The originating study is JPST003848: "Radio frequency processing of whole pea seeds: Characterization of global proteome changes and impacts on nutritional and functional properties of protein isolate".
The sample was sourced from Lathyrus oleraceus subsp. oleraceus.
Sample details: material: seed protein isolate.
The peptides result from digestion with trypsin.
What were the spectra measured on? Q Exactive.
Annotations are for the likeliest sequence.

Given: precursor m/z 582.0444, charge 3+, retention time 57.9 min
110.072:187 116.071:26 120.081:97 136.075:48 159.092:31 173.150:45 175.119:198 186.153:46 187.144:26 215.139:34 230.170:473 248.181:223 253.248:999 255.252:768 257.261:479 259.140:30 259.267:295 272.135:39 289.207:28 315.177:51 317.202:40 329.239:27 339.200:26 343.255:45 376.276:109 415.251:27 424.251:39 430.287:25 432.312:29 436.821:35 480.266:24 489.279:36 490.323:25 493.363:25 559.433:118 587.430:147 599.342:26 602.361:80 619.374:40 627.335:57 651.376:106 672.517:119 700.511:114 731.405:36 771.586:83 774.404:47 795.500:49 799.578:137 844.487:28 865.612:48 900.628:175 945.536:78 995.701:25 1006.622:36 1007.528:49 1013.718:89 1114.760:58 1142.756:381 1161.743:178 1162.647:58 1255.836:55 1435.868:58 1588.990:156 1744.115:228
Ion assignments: 175.119 (y(1) +R) | 489.279 (y(4) +LSN) | 602.361 (y(5) +I) | 731.405 (y(6) +E) | 844.487 (y(7) +L) | 945.536 (y(8) +T) | 587.430 (b(1) +(tmt)-K(tmt)) | 700.511 (b(2) +I) | 799.578 (b(3) +V) | 900.628 (b(4) +T) | 1013.718 (b(5) +L) | 1142.756 (b(6) +E) | 1255.836 (b(7) +I) | 272.135 (y(2)-17) | 995.701 (b(5)-18) | 559.433 (a(1)) | 672.517 (a(2)) | 771.586 (a(3)) | 1114.760 (a(6)) | 1744.115 (prec) | 230.170 (cleaved tag)
Top hit: (tmt)-K(tmt)IVTLEILSNR - very high, 99%
Mods: a TMT 6/10/11-plex tag on the N-terminus and a TMT 6/10/11-plex tag on K1
Error: +5.1 ppm
Backbone bonds with an ion: 8 of 10
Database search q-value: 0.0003
Observed mass: 1743.111 Da
Order not fixed by the main ion series: L8-N10